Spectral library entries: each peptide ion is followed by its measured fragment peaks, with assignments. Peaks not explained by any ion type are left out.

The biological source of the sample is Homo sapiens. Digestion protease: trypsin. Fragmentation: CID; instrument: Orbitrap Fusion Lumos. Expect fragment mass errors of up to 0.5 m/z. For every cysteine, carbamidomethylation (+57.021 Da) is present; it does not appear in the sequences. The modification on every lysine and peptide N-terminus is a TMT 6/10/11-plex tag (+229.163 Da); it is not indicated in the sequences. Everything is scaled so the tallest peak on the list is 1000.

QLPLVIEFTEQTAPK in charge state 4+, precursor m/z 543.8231
850.70|81 b13 2+; 841.71|211 b13-H2O 2+; 814.84|83 b12 2+
781.61|76 b5 isotope; 780.51|229 b5; 697.02|63 y10 2+
681.48|97 b4; 640.58|106 y9 2+; 631.42|62 y9-H2O 2+
585.57|99 b8 2+; 576.01|215 y8 2+; 511.78|243 b7 2+
502.39|71 y7 2+; 474.31|153 y2 isotope; 473.38|1000 y2
451.76|125 y6 2+; 447.41|385 b6 2+; 376.31|355 y1
237.27|195 y2 2+
Probability: 99%